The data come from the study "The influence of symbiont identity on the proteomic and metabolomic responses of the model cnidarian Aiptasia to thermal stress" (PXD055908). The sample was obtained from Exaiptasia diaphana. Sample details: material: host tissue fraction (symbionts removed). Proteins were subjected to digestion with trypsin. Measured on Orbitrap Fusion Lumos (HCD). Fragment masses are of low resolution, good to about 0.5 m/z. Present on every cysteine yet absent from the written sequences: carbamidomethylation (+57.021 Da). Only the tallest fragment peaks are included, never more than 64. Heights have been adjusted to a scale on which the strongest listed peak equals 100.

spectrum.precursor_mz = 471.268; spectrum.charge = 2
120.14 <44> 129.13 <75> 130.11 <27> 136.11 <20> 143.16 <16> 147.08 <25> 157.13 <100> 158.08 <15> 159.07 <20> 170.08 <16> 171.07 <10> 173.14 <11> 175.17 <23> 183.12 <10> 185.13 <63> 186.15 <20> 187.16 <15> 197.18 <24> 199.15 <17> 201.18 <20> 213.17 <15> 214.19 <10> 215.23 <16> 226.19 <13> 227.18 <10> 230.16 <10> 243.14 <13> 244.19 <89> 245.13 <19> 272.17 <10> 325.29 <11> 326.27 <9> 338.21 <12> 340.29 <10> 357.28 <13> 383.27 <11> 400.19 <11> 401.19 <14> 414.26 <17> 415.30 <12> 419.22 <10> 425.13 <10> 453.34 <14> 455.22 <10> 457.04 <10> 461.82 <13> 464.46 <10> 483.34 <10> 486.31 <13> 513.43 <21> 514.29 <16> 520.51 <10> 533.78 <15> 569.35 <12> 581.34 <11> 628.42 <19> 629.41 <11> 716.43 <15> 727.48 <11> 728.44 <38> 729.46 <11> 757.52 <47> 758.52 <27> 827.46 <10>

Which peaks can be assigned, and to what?
y1	147.08
y2	244.19
y3	357.28
y4	414.26
y5	513.43
y6	628.42
y7	757.52
b2	185.13
y1-H2O	129.13
y2-H2O	226.19
y3-NH3	340.29
a2	157.13
y7 iso1	758.52

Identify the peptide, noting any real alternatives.
ALEDVGLPK
Assignment confidence: firm
Other contenders: -

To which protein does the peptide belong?
Ras GTPase-activating-like protein IQGAP1 (A0A913Y8R9), residues 127 to 135; it is shared, with other genes numbering 3.